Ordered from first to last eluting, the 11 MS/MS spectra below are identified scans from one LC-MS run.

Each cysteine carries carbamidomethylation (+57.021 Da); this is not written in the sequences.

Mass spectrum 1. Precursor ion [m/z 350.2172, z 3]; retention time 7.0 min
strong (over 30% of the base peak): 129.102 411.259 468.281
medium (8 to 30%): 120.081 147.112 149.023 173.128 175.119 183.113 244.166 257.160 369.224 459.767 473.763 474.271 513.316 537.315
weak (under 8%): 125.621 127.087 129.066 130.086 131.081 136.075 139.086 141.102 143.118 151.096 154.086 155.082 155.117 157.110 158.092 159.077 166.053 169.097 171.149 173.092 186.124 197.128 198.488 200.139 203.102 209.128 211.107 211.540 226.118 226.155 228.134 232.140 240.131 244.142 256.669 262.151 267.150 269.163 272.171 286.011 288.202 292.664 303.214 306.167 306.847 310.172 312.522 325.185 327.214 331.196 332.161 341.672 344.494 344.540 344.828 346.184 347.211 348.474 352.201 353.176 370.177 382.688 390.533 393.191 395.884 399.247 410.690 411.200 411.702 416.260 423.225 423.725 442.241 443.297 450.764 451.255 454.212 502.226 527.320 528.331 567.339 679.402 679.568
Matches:
1) LNKRPAPPR (prob. 99%)
PTMs: none | Matched intensity: 38%
Peak annotations: y1-H2O = 157.110, y1-NH3 = 158.092, y1 = 175.119, a2 = 200.139, b2-NH3 = 211.107, b2 = 228.134, b4²⁺ = 256.669, y5²⁺ = 269.163, y2 = 272.171, y8³⁺ = 312.522, p-NH3³⁺ = 344.540, y6²⁺ = 347.211, y3-NH3 = 352.201, y3 = 369.224, int(NKR) = 399.247, y7²⁺ = 411.259, y8-NH3²⁺ = 459.767, y8²⁺ = 468.281, y5 = 537.315

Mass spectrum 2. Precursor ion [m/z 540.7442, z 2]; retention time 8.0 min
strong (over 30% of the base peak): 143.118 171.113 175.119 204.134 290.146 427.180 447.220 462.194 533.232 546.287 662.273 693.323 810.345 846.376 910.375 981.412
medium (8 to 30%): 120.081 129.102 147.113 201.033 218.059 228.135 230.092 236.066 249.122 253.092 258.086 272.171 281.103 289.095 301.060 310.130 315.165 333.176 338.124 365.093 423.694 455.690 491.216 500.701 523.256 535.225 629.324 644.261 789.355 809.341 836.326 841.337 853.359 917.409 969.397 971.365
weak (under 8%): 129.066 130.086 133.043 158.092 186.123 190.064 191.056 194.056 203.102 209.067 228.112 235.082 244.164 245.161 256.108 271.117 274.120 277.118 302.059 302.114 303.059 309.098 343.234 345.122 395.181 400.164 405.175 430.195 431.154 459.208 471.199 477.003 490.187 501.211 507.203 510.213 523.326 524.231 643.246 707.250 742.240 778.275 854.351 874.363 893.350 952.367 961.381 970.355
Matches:
1) VAGCM[Oxidation]VNEGK (prob. 99%)
PTMs: oxidation on M5 | Matched intensity: 48%
Peak annotations: y1-H2O = 129.102, y1-NH3 = 130.086, immonium C(cam) = 133.043, a2 = 143.118, y1 = 147.113, b2 = 171.113, y2-H2O = 186.123, y2 = 204.134, b3 = 228.135, int(AGC) = 289.095, y3-H2O = 315.165, y3 = 333.176, int(GCM[Oxidation]) = 365.093, y7-CH4SO²⁺ = 395.181, y8-CH4SO²⁺ = 423.694, y7²⁺ = 427.180, y4-NH3 = 430.195, y4 = 447.220, y8²⁺ = 455.690, b5-CH4SO = 471.199, y5 = 546.287, y6-CH4SO = 629.324, y6 = 693.323, y7-CH4SO = 789.355, y7-NH3 = 836.326, y8-CH4SO = 846.376, y7 = 853.359, y8-NH3 = 893.350, y8 = 910.375, y9-CH4SO = 917.409, y9 = 981.412

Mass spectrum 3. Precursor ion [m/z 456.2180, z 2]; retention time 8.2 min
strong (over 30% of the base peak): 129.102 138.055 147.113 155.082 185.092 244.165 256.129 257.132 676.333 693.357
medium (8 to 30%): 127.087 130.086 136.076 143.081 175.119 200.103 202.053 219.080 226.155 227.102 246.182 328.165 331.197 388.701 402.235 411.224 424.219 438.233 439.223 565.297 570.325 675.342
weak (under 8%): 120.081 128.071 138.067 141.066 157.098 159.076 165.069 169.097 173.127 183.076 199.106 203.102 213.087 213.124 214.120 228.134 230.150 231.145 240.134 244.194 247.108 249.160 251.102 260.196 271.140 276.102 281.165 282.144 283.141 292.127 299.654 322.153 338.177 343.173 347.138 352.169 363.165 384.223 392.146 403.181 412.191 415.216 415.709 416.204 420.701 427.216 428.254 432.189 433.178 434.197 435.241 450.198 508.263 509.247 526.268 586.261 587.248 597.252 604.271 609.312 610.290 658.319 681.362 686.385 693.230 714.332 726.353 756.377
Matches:
1) AM[Oxidation]QYASPK (prob. 99%)
PTMs: oxidation on M2 | Matched intensity: 47%
Peak annotations: y1-H2O = 129.102, y1-NH3 = 130.086, immonium Y = 136.076, y1 = 147.113, b2-CH4SO = 155.082, b2 = 219.080, y2-H2O = 226.155, y2 = 244.165, int(ASP) = 256.129, b3-CH4SO = 283.141, y3 = 331.197, y6-H2O²⁺ = 338.177, b3 = 347.138, int(QYA) = 363.165, y4-H2O = 384.223, y7-CH4SO²⁺ = 388.701, y4 = 402.235, y7-NH3²⁺ = 412.191, y7²⁺ = 420.701, p-CH4SO²⁺ = 424.219, int(QYAS) = 450.198, y5 = 565.297, b6-CH4SO = 604.271, y6-H2O = 675.342, y6-NH3 = 676.333, y6 = 693.357

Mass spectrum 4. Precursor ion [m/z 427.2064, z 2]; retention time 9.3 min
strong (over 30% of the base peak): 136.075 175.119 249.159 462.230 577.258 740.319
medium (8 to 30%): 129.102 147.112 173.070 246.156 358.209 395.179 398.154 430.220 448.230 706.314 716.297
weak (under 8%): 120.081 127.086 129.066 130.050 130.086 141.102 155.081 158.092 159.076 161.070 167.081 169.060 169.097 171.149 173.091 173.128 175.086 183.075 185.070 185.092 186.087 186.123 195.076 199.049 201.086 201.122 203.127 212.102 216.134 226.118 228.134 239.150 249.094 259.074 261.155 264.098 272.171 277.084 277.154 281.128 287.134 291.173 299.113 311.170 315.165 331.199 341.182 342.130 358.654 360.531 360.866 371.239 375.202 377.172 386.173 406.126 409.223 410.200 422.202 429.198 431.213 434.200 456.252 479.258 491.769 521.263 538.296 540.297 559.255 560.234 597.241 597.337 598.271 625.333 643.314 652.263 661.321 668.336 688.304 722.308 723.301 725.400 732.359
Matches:
1) IYDSAER (prob. 95%)
PTMs: none | Matched intensity: 51%
Peak annotations: immonium Y = 136.075, y1-NH3 = 158.092, int(SA) = 159.076, int(AE-CO) = 173.091, y1 = 175.119, int(AE-H2O) = 183.075, int(AE) = 201.086, a2 = 249.159, b2 = 277.154, y2-NH3 = 287.134, y3 = 375.202, y4 = 462.230, y5-NH3 = 560.234, y5 = 577.258, y6-H2O = 722.308, y6-NH3 = 723.301, y6 = 740.319

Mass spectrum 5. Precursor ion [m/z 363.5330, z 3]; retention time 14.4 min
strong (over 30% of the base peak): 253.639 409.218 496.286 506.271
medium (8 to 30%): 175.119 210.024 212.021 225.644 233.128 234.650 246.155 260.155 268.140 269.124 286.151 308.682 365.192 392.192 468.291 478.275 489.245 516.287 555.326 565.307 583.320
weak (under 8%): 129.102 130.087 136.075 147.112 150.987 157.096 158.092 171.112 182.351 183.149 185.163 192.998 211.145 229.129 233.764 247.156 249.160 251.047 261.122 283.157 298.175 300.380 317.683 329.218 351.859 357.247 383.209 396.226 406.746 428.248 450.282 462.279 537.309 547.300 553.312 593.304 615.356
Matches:
1) ERPLSPYAR (prob. 99%)
PTMs: none | Matched intensity: 74%
Peak annotations: immonium Y = 136.075, y1-NH3 = 158.092, y1 = 175.119, int(PL-CO) = 183.149, int(PL) = 211.145, y2-NH3 = 229.129, int(PY-CO) = 233.128, y2 = 246.155, y4²⁺ = 253.639, int(PY) = 261.122, b2-H2O = 268.140, b2-NH3 = 269.124, b5-H2O²⁺ = 283.157, b2 = 286.151, int(PLS) = 298.175, b3-H2O = 365.192, y3-NH3 = 392.192, y3 = 409.218, a4 = 468.291, b4-H2O = 478.275, y4-NH3 = 489.245, b4 = 496.286, y4 = 506.271, a5 = 555.326, b5-H2O = 565.307, b5 = 583.320, y5 = 593.304

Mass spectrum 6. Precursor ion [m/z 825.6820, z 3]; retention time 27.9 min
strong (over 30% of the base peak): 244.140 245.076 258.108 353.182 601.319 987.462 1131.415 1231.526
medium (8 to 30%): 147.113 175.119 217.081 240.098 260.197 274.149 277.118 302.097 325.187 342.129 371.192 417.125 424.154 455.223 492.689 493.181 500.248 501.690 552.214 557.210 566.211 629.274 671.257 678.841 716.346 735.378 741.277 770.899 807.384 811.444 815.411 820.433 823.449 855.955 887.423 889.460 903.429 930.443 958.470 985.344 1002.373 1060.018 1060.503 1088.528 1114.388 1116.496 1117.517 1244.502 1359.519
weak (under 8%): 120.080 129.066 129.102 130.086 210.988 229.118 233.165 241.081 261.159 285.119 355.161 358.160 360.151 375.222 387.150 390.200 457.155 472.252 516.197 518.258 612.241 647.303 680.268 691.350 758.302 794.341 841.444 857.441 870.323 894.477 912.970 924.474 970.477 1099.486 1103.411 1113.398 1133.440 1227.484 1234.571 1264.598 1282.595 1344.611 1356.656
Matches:
1) QNRDDEEDEIDEGDVDPEDLK (prob. 99%)
PTMs: none | Matched intensity: 51%
Peak annotations: y1-H2O = 129.102, y1-NH3 = 130.086, y1 = 147.113, int(DE-CO) = 217.081, int(ID) = 229.118, int(DE) = 245.076, y2 = 260.197, int(DEG) = 302.097, int(DPE) = 342.129, int(DEI) = 358.160, y3 = 375.222, int(GDVD) = 387.150, int(DEGD) = 417.125, int(DPED) = 457.155, b8-H2O²⁺ = 492.689, b8-NH3²⁺ = 493.181, b8²⁺ = 501.690, b9-H2O²⁺ = 557.210, b9²⁺ = 566.211, y5 = 601.319, b5-NH3 = 612.241, b11-H2O²⁺ = 671.257, b11²⁺ = 680.268, y6 = 716.346, b6-NH3 = 741.277, b6 = 758.302, y7 = 815.411, b7-NH3 = 870.323, y8 = 930.443, b8-NH3 = 985.344, y9 = 987.462, b8 = 1002.373, y10-NH3 = 1099.486, b9-H2O = 1113.398, b9-NH3 = 1114.388, y10 = 1116.496, b9 = 1131.415, b10-NH3 = 1227.484, y11 = 1231.526, b10 = 1244.502, y12 = 1344.611, b11 = 1359.519

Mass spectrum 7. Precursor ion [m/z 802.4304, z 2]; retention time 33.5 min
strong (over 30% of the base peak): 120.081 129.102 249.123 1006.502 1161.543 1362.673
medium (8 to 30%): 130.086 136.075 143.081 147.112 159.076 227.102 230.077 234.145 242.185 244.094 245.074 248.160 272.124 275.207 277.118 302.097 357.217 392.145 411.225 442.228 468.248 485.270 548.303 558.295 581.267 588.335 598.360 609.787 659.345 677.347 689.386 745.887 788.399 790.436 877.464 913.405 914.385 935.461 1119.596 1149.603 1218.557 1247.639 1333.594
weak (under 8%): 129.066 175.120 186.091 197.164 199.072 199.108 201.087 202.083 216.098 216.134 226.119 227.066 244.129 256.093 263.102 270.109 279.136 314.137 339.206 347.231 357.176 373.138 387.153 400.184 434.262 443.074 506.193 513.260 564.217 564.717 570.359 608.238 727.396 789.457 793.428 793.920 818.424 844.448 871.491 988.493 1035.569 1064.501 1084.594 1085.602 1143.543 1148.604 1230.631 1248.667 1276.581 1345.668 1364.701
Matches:
1) LKDQIESLENSLSK (prob. 99%)
PTMs: none | Matched intensity: 41%
Peak annotations: y1-H2O = 129.102, y1-NH3 = 130.086, y1 = 147.112, y2-H2O = 216.134, y2 = 234.145, b2 = 242.185, b3-H2O = 339.206, y3 = 347.231, int(DQI) = 357.176, b3 = 357.217, y4 = 434.262, b4-NH3 = 468.248, b4 = 485.270, y5 = 548.303, a5 = 570.359, b5 = 598.360, y6-H2O = 659.345, y6 = 677.347, b6 = 727.396, y13²⁺ = 745.887, y7 = 790.436, p-H2O²⁺ = 793.428, p-NH3²⁺ = 793.920, y8 = 877.464, y9-H2O = 988.493, y9 = 1006.502, y10 = 1119.596, y11-NH3 = 1230.631, y11 = 1247.639, y12-NH3 = 1345.668, y12 = 1362.673

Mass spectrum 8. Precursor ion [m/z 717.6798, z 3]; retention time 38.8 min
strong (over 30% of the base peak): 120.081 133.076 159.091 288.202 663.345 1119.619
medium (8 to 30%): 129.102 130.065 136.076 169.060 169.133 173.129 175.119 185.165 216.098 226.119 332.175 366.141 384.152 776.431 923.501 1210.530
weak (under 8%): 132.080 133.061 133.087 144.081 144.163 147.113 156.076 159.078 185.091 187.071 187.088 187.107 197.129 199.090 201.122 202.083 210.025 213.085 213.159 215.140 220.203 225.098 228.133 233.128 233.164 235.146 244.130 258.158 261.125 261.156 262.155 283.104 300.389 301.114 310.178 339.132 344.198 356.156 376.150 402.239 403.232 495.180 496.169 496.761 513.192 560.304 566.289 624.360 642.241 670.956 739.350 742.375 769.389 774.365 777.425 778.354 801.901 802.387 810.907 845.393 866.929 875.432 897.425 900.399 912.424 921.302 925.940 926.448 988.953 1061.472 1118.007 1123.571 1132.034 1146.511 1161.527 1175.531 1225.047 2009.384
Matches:
1) EGNTEEEDKPVFLPYDLR (prob. 99%)
PTMs: none | Matched intensity: 47%
Peak annotations: immonium F = 120.081, immonium Y = 136.076, a2 = 159.078, b2-H2O = 169.060, int(PV-CO) = 169.133, y1 = 175.119, b2 = 187.071, int(PV) = 197.129, int(NT) = 216.098, int(PY-CO) = 233.128, int(DK) = 244.130, int(PY) = 261.125, b3-H2O = 283.104, y2 = 288.202, b3 = 301.114, y5²⁺ = 332.175, int(PVF) = 344.198, int(PYD) = 376.150, b4-H2O = 384.152, y3 = 403.232, b5-H2O = 513.192, y9²⁺ = 560.304, y4 = 566.289, y10²⁺ = 624.360, b6-H2O = 642.241, y5 = 663.345, y6 = 776.431, y13-H2O²⁺ = 801.901, y13²⁺ = 810.907, y14-NH3²⁺ = 866.929, y14²⁺ = 875.432, y7 = 923.501, b17²⁺ = 988.953, y9 = 1119.619, b11-H2O = 1210.530

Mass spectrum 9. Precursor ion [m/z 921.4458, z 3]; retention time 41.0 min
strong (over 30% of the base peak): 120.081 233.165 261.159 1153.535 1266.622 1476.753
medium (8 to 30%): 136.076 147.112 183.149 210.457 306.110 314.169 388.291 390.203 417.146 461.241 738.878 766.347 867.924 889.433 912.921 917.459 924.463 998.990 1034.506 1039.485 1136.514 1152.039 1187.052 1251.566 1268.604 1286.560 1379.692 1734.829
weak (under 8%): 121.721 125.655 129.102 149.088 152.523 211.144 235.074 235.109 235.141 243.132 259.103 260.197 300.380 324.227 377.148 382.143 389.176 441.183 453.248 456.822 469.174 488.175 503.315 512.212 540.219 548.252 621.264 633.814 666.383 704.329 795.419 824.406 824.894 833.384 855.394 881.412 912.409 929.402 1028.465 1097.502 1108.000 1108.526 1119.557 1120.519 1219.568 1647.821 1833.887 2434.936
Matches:
1) FLEASM[Oxidation]AYVSGNPILNDEEYDKLK (prob. 99%)
PTMs: oxidation on M6 | Matched intensity: 79%
Peak annotations: immonium F = 120.081, y1-H2O = 129.102, immonium Y = 136.076, y1 = 147.112, int(PI-CO) = 183.149, int(PI) = 211.144, a2 = 233.165, int(SM[Oxidation]) = 235.074, int(LE) = 243.132, int(SGN) = 259.103, y2 = 260.197, b2 = 261.159, int(ASM[Oxidation]) = 306.110, int(LEA) = 314.169, int(PIL) = 324.227, int(ASM[Oxidation]A) = 377.148, int(M[Oxidation]AY) = 382.143, y3 = 388.291, b3 = 390.203, b4 = 461.241, int(SM[Oxidation]AY) = 469.174, y4 = 503.315, y10²⁺ = 633.814, y5 = 666.383, y12²⁺ = 738.878, b7 = 766.347, y6 = 795.419, y14²⁺ = 824.406, y15²⁺ = 867.924, y16²⁺ = 917.459, y7 = 924.463, b8 = 929.402, y17²⁺ = 998.990, b9 = 1028.465, y18²⁺ = 1034.506, y8 = 1039.485, b10-H2O = 1097.502, b11-CH4SO = 1108.526, y9-NH3 = 1136.514, y9 = 1153.535, y21²⁺ = 1187.052, y22²⁺ = 1251.566, y10 = 1266.622, b12 = 1286.560, y11 = 1379.692, y12 = 1476.753, y14 = 1647.821, y15 = 1734.829, y16 = 1833.887

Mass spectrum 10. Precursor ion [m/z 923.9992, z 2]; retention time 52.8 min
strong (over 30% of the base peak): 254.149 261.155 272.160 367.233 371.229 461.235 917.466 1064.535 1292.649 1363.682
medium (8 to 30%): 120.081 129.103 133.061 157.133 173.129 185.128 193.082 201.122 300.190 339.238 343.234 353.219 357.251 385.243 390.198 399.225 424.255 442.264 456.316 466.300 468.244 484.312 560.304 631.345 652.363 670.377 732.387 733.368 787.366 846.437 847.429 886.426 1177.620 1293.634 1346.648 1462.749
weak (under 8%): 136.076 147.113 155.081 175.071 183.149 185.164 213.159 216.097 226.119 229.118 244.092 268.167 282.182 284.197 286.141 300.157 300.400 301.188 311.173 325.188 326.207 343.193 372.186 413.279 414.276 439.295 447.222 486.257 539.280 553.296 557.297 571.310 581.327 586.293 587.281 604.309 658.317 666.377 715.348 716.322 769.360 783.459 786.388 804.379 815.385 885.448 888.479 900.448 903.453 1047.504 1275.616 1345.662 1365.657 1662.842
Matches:
1) IASLVADIFANTAVAENK (prob. 99%)
PTMs: none | Matched intensity: 76%
Peak annotations: immonium F = 120.081, y1-H2O = 129.103, y1 = 147.113, a2 = 157.133, int(SL-CO) = 173.129, b2 = 185.128, int(LV-CO) = 185.164, int(SL) = 201.122, int(LV) = 213.159, int(NT) = 216.097, int(DI) = 229.118, int(EN) = 244.092, b3-H2O = 254.149, y2 = 261.155, b3 = 272.160, int(SLV-H2O) = 282.182, int(LVA) = 284.197, int(VAD) = 286.141, int(ADI) = 300.157, int(SLV) = 300.190, a4 = 357.251, b4-H2O = 367.233, int(ASLV) = 371.229, y3-H2O = 372.186, b4 = 385.243, y3 = 390.198, int(LVAD) = 399.225, int(ADIF) = 447.222, a5 = 456.316, y4 = 461.235, b5-H2O = 466.300, b5 = 484.312, y5 = 560.304, y6 = 631.345, b7-H2O = 652.363, b7 = 670.377, y7 = 732.387, b8 = 783.459, y8 = 846.437, y9-NH3 = 900.448, y9 = 917.466, y10-NH3 = 1047.504, y10 = 1064.535, y11 = 1177.620, y12-NH3 = 1275.616, y12 = 1292.649, y13-H2O = 1345.662, y13-NH3 = 1346.648, y13 = 1363.682, y14 = 1462.749

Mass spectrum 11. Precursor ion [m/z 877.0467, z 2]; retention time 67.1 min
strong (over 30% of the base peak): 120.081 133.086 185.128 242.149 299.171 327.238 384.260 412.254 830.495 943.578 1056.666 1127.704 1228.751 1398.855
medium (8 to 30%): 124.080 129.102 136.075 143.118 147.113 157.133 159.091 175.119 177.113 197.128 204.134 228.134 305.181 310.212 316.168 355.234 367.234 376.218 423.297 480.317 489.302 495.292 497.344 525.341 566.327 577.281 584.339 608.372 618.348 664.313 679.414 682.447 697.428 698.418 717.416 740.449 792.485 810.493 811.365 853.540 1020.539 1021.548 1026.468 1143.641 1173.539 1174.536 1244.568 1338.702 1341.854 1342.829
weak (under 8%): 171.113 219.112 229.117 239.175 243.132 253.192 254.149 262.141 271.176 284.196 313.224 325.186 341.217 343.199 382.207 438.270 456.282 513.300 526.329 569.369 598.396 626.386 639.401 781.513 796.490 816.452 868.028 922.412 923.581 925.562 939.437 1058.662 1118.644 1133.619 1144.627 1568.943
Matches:
1) IAGLGLTALLLVELATGK (prob. 99%)
PTMs: none | Matched intensity: 61%
Peak annotations: y1-H2O = 129.102, int(GL-CO) = 143.118, y1 = 147.113, a2 = 157.133, int(GL) = 171.113, b2 = 185.128, y2 = 204.134, int(GLG) = 228.134, int(VE) = 229.117, b3 = 242.149, int(EL) = 243.132, int(LGL) = 284.196, int(AGLG) = 299.171, y3 = 305.181, a4 = 327.238, int(GLGL) = 341.217, int(GLTA) = 343.199, b4 = 355.234, y4 = 376.218, a5 = 384.260, b5 = 412.254, y5 = 489.302, a6 = 497.344, b6 = 525.341, a7 = 598.396, b7-H2O = 608.372, y6 = 618.348, b7 = 626.386, b8-H2O = 679.414, b8 = 697.428, y7 = 717.416, y8 = 830.495, p-H2O²⁺ = 868.028, b10 = 923.581, y9-H2O = 925.562, y9 = 943.578, y10 = 1056.666, y11 = 1127.704, y12 = 1228.751, y14 = 1398.855, y16 = 1568.943

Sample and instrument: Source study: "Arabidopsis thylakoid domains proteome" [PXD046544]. Sampled organism(s): Arabidopsis thaliana. Experimental condition: strain: Col-0; genotype: wild type; material: thylakoid grana fraction. For digestion, trypsin was used. MS/MS on Q Exactive, fragmentation by HCD.